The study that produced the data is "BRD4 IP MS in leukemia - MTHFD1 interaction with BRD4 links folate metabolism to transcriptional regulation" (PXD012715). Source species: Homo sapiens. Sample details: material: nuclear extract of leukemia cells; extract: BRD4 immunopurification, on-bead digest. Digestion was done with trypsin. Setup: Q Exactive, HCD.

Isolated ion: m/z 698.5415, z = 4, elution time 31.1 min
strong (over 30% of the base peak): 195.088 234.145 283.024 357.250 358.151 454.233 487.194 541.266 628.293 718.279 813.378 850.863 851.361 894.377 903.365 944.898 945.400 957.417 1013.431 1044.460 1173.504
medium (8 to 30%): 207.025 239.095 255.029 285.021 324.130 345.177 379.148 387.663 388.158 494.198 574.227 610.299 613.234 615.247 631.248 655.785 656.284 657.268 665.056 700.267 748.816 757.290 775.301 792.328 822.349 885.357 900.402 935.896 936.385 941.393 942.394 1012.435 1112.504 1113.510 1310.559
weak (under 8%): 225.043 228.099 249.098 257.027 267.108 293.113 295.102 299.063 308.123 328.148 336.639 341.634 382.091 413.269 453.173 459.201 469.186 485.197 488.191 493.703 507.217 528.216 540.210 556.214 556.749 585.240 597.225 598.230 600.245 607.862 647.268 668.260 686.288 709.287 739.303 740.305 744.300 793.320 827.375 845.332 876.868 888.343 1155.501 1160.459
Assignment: GHYESGSGQTSGFGQ[Deamidated]HESGSGQSSGYSK (highly likely)
Modified residues: deamidation on Q15
Molecular formula: C114H163N35O48
Theoretical neutral mass: 2790.1390 Da
Cleavages seen: 21 of 27
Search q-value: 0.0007
Protein's organism: Homo sapiens
Order taken from the database: G1-H2, G14-Q15, S18-G19, G21-Q22, G25-Y26, S27-K28
Assignments: b2 at 195.088, y2 at 234.145, internal Q[Deamidated]H at 267.108, internal YE at 293.113, internal SGY at 308.123, internal GQ[Deamidated]H at 324.130, b3 at 358.151, b8-H2O^2 at 379.148, b8^2 at 388.158, internal GQ[Deamidated]HE at 453.173, y4 at 454.233, a4 at 459.201, b4-H2O at 469.186, b4 at 487.194, b10-H2O^2 at 493.703, b10-NH3^2 at 494.198, y5 at 541.266, b5-H2O at 556.214, b5 at 574.227, b6-H2O at 613.234, y6 at 628.293, b6 at 631.248, y13-NH3^2 at 647.268, y13^2 at 655.785, y13^2 iso1 at 656.284, b14-NH3^2 at 668.260, b7-H2O at 700.267, b7 at 718.279, y15-NH3^2 at 740.305, y15^2 at 748.816, b8-H2O at 757.290, b8 at 775.301, y8 at 813.378, y16^2 at 822.349, y17^2 at 850.863, y17^2 iso1 at 851.361, b9-H2O at 885.357, y18^2 at 894.377, y9 at 900.402, b9 at 903.365, y19-H2O^2 at 935.896, y19-NH3^2 at 936.385, y19^2 at 944.898, y19^2 iso1 at 945.400, y11 at 1044.460, y12-H2O at 1155.501, b24-H2O^2 at 1160.459, y12 at 1173.504, y13 at 1310.559